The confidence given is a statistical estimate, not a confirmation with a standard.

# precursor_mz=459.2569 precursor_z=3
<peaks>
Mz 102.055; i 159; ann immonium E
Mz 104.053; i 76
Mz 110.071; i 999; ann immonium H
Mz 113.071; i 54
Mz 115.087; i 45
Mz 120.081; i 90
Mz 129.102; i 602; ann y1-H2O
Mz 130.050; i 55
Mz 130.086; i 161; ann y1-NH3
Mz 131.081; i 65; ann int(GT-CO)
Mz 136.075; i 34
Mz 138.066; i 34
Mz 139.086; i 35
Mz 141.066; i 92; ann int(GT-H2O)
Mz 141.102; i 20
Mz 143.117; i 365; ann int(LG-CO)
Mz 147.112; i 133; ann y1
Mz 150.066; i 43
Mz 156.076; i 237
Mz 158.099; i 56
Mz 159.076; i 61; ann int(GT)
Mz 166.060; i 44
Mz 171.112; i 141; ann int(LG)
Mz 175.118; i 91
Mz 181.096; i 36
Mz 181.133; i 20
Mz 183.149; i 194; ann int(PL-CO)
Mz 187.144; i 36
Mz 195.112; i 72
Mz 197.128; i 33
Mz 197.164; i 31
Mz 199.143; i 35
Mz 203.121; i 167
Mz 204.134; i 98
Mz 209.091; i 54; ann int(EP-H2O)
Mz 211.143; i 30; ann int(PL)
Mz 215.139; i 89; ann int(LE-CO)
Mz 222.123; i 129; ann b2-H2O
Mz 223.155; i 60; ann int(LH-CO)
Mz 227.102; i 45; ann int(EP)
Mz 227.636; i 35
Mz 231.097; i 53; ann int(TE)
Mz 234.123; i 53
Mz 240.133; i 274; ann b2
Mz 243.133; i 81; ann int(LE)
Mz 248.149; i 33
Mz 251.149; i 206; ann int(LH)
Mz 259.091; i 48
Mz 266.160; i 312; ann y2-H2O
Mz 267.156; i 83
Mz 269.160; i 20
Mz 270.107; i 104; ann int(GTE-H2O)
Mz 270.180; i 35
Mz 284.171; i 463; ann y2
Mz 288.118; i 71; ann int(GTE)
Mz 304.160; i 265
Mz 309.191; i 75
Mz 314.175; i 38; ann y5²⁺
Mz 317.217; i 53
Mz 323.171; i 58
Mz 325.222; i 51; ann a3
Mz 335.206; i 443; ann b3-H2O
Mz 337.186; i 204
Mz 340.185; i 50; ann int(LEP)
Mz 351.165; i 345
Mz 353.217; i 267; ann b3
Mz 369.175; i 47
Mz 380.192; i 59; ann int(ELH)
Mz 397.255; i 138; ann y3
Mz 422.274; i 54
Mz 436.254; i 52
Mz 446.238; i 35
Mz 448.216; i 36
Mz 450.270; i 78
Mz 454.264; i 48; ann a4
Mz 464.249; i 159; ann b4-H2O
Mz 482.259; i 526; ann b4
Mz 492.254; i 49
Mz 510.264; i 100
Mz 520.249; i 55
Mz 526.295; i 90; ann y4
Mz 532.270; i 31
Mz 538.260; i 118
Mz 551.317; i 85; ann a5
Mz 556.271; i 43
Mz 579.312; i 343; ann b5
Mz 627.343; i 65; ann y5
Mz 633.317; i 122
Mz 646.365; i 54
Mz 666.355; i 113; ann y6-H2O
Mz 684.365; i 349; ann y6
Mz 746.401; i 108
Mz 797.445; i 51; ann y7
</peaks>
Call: [Gln->pyro-Glu]-QKLEPLGTELHK, 0.99
Theoretical neutral mass: 1374.7507 Da
Precursor mass error: -1.3 ppm
Source protein: Apolipoprotein A-I (Apoa1, P04639)
Position in protein: 140-151
Species: Rattus norvegicus
Order not fixed by the main ion series: Q1-K2

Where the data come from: organism=Rattus norvegicus. The protein sample was treated with trypsin for digestion.